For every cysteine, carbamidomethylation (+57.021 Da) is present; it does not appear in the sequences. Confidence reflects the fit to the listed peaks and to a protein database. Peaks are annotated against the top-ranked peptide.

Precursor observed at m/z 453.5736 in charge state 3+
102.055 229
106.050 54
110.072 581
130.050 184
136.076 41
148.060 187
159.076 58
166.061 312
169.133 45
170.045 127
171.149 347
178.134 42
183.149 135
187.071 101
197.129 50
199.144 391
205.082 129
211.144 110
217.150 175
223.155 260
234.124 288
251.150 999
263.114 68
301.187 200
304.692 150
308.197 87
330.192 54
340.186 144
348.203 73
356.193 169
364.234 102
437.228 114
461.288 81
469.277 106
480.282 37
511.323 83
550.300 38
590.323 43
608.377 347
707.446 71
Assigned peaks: {"106.050": "y1", "356.193": "y3", "469.277": "y4", "251.150": "b2", "348.203": "b3", "461.288": "b4", "330.192": "b3-H2O", "223.155": "a2", "340.186": "internal-PLE", "364.234": "internal-IHI", "102.055": "Imm-E", "110.072": "Imm-H"}
Assignment: IHPLENGEIHIS, probability 99%
Mods: none
Chemical formula: C60H95N17O19
Calculated mass: 1357.6990 Da
Mass error: -0.0 ppm
Bonds covered: 6 of 11
Protein match: Laminin subunit alpha-2 (LAMA2, P24043)
Location: 206-217
Taxon: Homo sapiens
Precursor neutral mass: 1357.699 Da
Order taken from the database: I1-H2, E5-E8, H10-I11

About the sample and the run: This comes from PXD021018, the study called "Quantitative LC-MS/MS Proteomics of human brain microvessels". Sample organism: Homo sapiens. Experimental condition: material: brain microvessels; extract: tryptic peptides (FASP). The digestion used trypsin. Fragmentation was carried out by HCD, with Q Exactive HF as the instrument.